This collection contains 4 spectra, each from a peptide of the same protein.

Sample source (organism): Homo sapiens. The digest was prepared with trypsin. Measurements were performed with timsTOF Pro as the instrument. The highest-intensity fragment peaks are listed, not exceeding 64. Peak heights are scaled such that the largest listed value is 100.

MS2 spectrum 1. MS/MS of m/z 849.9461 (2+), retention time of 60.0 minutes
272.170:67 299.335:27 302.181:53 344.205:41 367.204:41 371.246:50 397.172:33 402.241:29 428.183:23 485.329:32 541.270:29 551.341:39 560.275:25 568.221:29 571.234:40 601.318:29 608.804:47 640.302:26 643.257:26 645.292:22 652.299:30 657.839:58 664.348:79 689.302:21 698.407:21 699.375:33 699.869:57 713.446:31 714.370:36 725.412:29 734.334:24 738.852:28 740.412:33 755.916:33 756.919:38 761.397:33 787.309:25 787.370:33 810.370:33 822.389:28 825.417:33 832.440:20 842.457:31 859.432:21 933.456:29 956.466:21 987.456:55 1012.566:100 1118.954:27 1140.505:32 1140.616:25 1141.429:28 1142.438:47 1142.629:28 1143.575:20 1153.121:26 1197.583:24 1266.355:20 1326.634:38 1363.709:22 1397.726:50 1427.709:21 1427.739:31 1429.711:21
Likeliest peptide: STLAGEQYHEVLVPR, very strong, 98%
Peak assignments:
272.17,y2 +PR
371.25,y3 +V
1012.57,y8
1140.62,y9 +Q
1397.73,y12 +AGE
699.38,y12^2
755.92,y13^2 +L
987.46,b9
1427.71,b13
714.37,b13^2
541.27,b6-H2O
1197.58,b11-H2O

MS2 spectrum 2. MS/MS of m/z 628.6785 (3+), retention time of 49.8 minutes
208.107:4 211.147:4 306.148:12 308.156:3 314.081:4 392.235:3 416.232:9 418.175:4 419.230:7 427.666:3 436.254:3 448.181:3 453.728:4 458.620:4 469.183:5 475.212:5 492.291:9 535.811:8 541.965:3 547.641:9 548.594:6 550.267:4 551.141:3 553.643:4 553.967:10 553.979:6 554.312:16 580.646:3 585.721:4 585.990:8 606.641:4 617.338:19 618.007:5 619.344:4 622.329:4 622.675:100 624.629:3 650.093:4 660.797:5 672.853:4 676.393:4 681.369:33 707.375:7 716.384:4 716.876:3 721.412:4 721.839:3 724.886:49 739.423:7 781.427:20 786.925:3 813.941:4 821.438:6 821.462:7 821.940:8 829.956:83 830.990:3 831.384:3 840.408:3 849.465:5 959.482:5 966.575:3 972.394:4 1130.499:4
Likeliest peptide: QPPLSQYSVQALRPGSR, very strong, 99%
Peak assignments:
416.23,y4
492.29,y9^2
535.81,y10^2 +S
617.34,y11^2 +Y
681.37,y12^2 +Q
724.89,y13^2 +S
781.43,y14^2 +L
829.96,y15^2 +P
553.64,y15^3
585.99,y16^3 +P
436.25,b4
554.31,y5-H2O
739.42,y7-NH3
672.85,y12-NH3^2
821.44,y15-NH3^2
208.11,b2-H2O
306.15,b3-NH3
419.23,b4-NH3
622.68,precursor-H2O^3
553.98,y15^3+i
821.94,y15-NH3^2+i

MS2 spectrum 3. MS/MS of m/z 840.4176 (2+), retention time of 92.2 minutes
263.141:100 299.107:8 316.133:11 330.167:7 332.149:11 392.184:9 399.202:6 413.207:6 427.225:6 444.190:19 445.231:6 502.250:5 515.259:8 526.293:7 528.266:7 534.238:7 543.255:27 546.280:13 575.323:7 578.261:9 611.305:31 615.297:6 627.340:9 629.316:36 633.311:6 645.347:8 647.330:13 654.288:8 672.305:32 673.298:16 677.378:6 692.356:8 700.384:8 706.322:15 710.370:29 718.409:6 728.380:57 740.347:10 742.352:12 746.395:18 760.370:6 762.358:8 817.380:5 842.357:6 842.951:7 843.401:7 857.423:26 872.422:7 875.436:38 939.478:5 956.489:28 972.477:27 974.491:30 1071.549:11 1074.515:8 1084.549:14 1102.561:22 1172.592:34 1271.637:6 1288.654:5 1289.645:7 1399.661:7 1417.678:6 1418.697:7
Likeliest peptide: TITETTVEVQWEPF, very strong, 99%
Peak assignments:
263.14,y2 +PF
392.18,y3 +E
578.26,y4 +W
706.32,y5 +Q
445.23,b4
546.28,b5 +T
647.33,b6 +T
746.40,b7 +V
875.44,b8 +E
974.49,b9 +V
1102.56,b10 +Q
1288.65,b11 +W
1417.68,b12 +E
427.23,b4-H2O
528.27,b5-H2O
629.32,b6-H2O
728.38,b7-H2O
857.42,b8-H2O
956.49,b9-H2O
1084.55,b10-H2O
1271.64,b11-NH3
1399.66,b12-H2O
316.13,int. WE
330.17,int. TVE
444.19,int. QWE
543.26,int. EVQW

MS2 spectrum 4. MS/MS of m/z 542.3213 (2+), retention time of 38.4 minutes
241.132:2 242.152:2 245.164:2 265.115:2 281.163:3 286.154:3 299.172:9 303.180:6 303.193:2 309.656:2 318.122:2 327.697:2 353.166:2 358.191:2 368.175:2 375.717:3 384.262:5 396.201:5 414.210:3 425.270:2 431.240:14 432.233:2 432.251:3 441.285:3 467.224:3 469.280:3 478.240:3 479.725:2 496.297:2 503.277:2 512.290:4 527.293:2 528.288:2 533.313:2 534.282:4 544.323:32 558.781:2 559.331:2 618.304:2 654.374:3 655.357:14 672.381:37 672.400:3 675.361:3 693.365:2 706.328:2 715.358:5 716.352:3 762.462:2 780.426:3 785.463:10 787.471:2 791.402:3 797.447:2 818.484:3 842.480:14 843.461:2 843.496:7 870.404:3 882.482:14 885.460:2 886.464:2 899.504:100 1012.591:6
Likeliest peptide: ALGGLQLQQR, very strong, 99%
Peak assignments:
303.18,y2 +QR
431.24,y3 +Q
544.32,y4 +L
672.38,y5 +Q
785.46,y6 +L
842.48,y7 +G
899.50,y8 +G
1012.59,y9 +L
242.15,b3 +ALG
299.17,b4 +G
286.15,y2-NH3
414.21,y3-NH3
527.29,y4-NH3
655.36,y5-NH3
882.48,y8-NH3
281.16,b4-H2O
533.31,precursor-H2O^2

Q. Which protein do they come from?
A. Tenascin-R (TNR, Q92752).

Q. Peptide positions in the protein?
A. ALGGLQLQQR (363-372), TITETTVEVQWEPF (425-438), QPPLSQYSVQALRPGSR (553-569), STLAGEQYHEVLVPR (629-643).

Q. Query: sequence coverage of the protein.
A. Sequence coverage: 56/1358 residues, 4%.